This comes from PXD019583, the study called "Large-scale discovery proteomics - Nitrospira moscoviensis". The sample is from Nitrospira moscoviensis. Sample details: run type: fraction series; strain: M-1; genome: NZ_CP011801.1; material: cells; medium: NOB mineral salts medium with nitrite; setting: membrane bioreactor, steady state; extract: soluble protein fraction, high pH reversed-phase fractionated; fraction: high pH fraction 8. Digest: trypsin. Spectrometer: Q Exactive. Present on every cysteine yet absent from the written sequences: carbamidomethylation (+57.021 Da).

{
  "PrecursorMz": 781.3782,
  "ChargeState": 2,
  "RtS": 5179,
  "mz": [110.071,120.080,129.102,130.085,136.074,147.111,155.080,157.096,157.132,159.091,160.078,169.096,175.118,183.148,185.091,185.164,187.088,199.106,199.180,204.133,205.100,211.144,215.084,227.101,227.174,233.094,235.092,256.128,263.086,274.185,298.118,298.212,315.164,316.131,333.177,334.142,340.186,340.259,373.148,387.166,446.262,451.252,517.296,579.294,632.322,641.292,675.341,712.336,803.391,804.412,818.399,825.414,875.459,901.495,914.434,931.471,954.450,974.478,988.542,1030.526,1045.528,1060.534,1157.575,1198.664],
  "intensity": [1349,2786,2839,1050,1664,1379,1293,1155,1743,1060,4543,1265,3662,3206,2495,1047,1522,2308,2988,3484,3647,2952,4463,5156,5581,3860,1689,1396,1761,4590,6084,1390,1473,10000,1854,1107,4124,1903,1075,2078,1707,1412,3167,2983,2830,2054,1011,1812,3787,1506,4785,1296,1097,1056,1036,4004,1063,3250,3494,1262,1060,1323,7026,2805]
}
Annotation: y1 at 147.111, y2 at 204.133, y3 at 333.177, y4 at 446.262, y5 at 517.296, y6 at 632.322, y7 at 818.399, y8 at 931.471, y9 at 1060.534, y10 at 1157.575, y10++ at 579.294, b2 at 233.094, b3 at 334.142, y1-H2O at 129.102, y1-NH3 at 130.085, y3-H2O at 315.164, b2-H2O at 215.084, b3-H2O at 316.131, b4-H2O at 387.166, a2 at 205.100, internal PEI at 340.186, internal WDA at 373.148, internal PEIWD at 641.292, imm W at 159.091
Match: MTTAPEIWDALEGK (prob. 99%)
Chemical formula: C69H108N16O23S | Error: -4.8 ppm | Share of listed intensity explained: 44% | Backbone bonds with an ion: 12 of 13 | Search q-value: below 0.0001 | Residues the ladder does not order: M1-T2